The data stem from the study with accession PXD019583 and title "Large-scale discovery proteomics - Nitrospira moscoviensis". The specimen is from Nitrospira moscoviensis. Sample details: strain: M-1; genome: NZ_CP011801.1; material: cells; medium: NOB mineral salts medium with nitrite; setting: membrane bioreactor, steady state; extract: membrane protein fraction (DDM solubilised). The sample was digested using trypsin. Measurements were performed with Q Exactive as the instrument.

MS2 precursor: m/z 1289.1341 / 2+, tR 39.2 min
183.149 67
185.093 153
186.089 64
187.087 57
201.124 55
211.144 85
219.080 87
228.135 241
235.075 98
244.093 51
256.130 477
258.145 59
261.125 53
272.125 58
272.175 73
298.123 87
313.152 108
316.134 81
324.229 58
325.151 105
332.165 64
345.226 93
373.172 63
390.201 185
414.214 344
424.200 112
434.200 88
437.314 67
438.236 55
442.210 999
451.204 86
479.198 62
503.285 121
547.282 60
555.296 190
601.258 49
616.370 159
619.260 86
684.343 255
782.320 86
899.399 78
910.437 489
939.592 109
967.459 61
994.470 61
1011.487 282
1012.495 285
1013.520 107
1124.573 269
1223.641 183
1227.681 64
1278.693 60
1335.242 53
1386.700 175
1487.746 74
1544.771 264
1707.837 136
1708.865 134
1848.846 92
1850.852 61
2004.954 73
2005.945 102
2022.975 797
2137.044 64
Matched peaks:
442.21,b3
2022.98,y18
910.44,y8
256.13,b2
414.21,a3
1012.50,y9+i
1011.49,y9
1124.57,y10
1544.77,y14
684.34,y6
228.14,a2
555.30,b4
1223.64,y11
1386.70,y12
185.09,int. PS
1707.84,y15
424.20,b3-18
2005.95,y18-17
434.20,y4
298.12,int. PSM-18
219.08,int. SM
211.14,int. IP
316.13,int. PSM
1487.75,y13
2004.95,y18-18
183.15,int. IP-28
373.17,int. LSGD
479.20,int. PSMY
547.28,y5
258.15,int. LSG
201.12,int. LS
Candidate sequences: {"[+27.9949]-NIWIPSMYGTYVITPEHLSGDR": "probable, 90%"}
Modifications: formylation on the N-terminus; Formula: C117H173N29O35S; Calculated mass: 2576.2370 Da; Cleavages seen: 14 of 21; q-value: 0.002